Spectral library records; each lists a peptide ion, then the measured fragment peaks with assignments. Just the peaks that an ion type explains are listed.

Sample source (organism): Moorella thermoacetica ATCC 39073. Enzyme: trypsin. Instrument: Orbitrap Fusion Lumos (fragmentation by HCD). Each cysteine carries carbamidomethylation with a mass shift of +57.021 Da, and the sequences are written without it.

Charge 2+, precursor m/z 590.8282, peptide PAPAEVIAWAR
141.103 52 a2
157.134 3 internal IA-CO
169.097 52 b2
175.119 9 y1
185.129 3 internal IA
240.134 5 internal APA
246.156 4 y2
298.140 33 internal PAE
300.156 3 internal AEV
337.189 3 b4
397.209 24 internal PAEV
432.237 10 y3
466.230 3 b5
497.781 3 y9-H2O++
503.273 34 y4
506.783 72 y9++
510.294 6 internal PAEVI
542.305 5 y10++
581.331 6 internal PAEVIA
616.359 63 y5
715.426 42 y6
826.459 3 y7-H2O
844.469 73 y7
915.506 64 y8
1012.558 100 y9
1083.597 15 y10
Match confidence: 99%